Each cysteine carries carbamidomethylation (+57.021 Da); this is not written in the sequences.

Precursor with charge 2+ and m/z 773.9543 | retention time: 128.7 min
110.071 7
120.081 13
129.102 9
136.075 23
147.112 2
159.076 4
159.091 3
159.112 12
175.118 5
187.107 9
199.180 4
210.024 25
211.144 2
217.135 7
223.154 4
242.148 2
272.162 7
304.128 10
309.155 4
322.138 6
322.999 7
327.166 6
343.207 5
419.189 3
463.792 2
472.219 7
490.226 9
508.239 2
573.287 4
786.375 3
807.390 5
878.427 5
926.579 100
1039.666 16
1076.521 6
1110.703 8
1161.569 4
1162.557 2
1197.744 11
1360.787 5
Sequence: SVYSALPLFLLAPR (almost certain)
Elemental formula: C75H119N17O18
Monoisotopic mass: 1545.8919 Da
Precursor error: +1.4 ppm
Matched intensity: 69%
Organism: Pseudomonas aeruginosa
Precursor neutral mass: 1545.894 Da
Matched peaks:
- imm. F, 120.081
- imm. Y, 136.075
- internal SA, 159.076
- a2, 159.112
- y1, 175.118
- b2, 187.107
- internal LP, 211.144
- internal SAL, 272.162
- internal YSA-H2O, 304.128
- internal YSA, 322.138
- y3, 343.207
- b4-H2O, 419.189
- y8++, 463.792
- b5-H2O, 490.226
- b5, 508.239
- y8, 926.579
- y9, 1039.666
- y10, 1110.703
- y11, 1197.744
- y12, 1360.787

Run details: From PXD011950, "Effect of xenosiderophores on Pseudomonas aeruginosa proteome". The biological material was derived from Pseudomonas aeruginosa PAO1. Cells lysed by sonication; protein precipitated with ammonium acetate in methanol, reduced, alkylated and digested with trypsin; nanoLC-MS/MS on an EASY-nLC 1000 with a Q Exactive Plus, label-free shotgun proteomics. Recorded for this sample: strain: PAO1; material: cell lysate; medium: iron-starvation medium. Protease for the digest: trypsin.